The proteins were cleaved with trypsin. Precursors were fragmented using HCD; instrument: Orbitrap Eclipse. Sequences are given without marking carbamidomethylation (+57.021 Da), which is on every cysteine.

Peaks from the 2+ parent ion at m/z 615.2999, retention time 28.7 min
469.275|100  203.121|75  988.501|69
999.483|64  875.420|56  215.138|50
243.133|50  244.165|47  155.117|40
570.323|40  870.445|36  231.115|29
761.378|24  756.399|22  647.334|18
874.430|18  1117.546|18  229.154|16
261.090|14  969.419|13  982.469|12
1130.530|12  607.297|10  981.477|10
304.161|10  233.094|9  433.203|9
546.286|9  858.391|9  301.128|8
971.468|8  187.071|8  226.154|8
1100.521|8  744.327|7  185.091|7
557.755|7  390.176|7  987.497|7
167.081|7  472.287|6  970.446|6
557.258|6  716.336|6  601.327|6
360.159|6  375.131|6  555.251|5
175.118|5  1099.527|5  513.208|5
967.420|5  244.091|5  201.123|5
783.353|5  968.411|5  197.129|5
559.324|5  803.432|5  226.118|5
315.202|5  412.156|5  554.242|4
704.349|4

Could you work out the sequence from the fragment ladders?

Precursor m/z 615.2999 at 2+ works out to 1228.585 Da neutral mass.

In the y series, reading runs from the C-terminus and begins at water plus a proton (19.018):
y2 244.165: +225.147 = a mass that would fit K + P
y3 315.202: +71.037 = A
y5 469.275: +154.073 = a mass that would fit G + P
y6 570.323: +101.048 = T
y7 756.399: +186.076 = W
y8 870.445: +114.046 = N
y9 999.483: +129.038 = E
y10 1130.530: +131.047 = M
Last y ion to MH+: 99.06 = V

The b-ion series, read from the N-terminus, with a start of 1.007 (one proton):
b2 231.115: +230.108 = a mass that would fit E + T, or M + V
b3 360.159: +129.044 = E
b 858.391: +498.232 = a gap of unknown composition

From b 858.391, y 469.275 and the neutral mass: 97.07 = P
From b 858.391, y 315.202 and the neutral mass: 57.01 = G

Sequence with mass gaps: VMENWTPGA[225.147 Da].

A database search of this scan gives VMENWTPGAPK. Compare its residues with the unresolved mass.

225.147: PK, 225.148 by calculation
Calculated mass 1228.591 Da; observed 1228.585 Da.

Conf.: secure
Fragment ions: 203.121 is a2, 226.118 is internal-PGA, 226.154 is y2-H2O, 231.115 is b2, 233.094 is internal-ME-CO, 244.091 is internal-EN, 244.165 is y2, 261.090 is internal-ME, 301.128 is internal-NW, 315.202 is y3, 360.159 is b3, 375.131 is internal-MEN, 469.275 is y5, 557.258 is y10-NH3 2+, 557.755 is y10-NH3 2+ iso1, 570.323 is y6, 756.399 is y7, 858.391 is b7, 870.445 is y8, 968.411 is b9-H2O, 969.419 is b9-NH3, 981.477 is y9-H2O, 982.469 is y9-NH3, 999.483 is y9, 1130.530 is y10